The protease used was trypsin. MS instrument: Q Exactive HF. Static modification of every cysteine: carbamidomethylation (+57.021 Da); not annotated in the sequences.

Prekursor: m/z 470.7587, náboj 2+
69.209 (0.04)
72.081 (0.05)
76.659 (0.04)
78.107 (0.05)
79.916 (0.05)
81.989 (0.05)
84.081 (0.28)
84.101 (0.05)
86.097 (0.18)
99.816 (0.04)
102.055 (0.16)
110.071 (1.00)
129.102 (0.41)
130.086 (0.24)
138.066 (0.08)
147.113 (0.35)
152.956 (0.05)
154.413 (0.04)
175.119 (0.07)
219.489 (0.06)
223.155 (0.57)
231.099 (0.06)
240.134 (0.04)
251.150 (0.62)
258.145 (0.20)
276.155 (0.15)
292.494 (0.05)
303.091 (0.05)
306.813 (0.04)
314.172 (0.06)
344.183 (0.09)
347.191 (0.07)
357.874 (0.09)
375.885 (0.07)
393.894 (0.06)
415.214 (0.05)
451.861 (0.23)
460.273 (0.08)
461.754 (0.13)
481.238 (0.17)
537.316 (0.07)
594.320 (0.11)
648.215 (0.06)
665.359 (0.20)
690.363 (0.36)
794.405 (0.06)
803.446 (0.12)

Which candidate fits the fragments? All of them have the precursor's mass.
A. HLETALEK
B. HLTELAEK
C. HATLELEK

Candidate B: HLTELAEK.

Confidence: 99%
Peak annotations:
| m/z | ion |
|---|---|
| 110.071 | immonium H |
| 251.150 | b2 |
| 223.155 | a2 |
| 129.102 | y1-H2O |
| 690.363 | y6 |
| 147.113 | y1 |
| 84.081 | immonium K-NH3 |
| 130.086 | y1-NH3 |
| 258.145 | y2-H2O |
| 665.359 | b6 |
| 86.097 | immonium L/I |
| 481.238 | b4 |
| 102.055 | immonium E |
| 276.155 | y2 |
| 461.754 | precursor-H2O++ |
| 803.446 | y7 |
| 594.320 | b5 |
| 344.183 | LTE internal |
| 460.273 | y4 |
| 347.191 | y3 |
| 794.405 | b7 |
| 231.099 | TE internal |
| 314.172 | ELA internal |
| 415.214 | TELA internal |